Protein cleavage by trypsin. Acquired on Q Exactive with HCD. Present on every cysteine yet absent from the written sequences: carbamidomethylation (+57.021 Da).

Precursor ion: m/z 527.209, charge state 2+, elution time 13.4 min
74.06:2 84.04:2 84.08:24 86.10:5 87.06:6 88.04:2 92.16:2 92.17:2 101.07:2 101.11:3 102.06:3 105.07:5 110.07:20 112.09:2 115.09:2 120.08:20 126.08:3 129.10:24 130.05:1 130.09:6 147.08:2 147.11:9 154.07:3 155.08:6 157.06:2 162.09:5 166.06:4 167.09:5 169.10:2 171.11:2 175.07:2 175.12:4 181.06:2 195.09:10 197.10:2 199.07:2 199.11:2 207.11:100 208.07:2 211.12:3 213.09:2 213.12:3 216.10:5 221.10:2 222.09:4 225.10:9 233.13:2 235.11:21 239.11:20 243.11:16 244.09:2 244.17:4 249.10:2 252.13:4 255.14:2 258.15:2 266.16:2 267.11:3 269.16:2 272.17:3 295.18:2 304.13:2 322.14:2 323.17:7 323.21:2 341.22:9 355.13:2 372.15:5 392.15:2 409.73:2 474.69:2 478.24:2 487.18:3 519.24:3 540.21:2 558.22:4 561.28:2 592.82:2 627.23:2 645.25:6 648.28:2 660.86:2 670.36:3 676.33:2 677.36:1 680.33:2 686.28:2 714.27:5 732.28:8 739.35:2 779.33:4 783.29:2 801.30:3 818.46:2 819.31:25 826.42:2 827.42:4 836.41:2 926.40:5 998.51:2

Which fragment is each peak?
y2 at 243.11; y3 at 372.15; y4 at 487.18; y5 at 558.22; y6 at 645.25; y7 at 732.28; y8 at 819.31; b2 at 235.11; b3 at 322.14; b9++ at 474.69; y1-H2O at 88.04; y2-H2O at 225.10; y5-H2O at 540.21; y6-H2O at 627.23; y7-H2O at 714.27; y8-H2O at 801.30; b3-H2O at 304.13; a2 at 207.11; int. SS-CO at 147.08; int. SS-H2O at 157.06; int. SS at 175.07; int. EH-CO at 239.11; int. EH-H2O at 249.10; int. EH at 267.11; imm E-H2O at 84.04; imm E at 102.06; imm H at 110.07; imm F at 120.08

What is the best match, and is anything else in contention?
SFSSSADEHS, secure

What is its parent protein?
Small glutamine-rich tetratricopeptide repeat-containing protein beta (Sgtb, Q8VD33), residues 295 to 304.

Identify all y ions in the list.
y2, y3, y4, y5, y6, y7 and y8.

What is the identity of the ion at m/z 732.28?
The annotation at m/z 732.28 is y7, which stands for the last 7 residues (SSADEHS), charge 1+.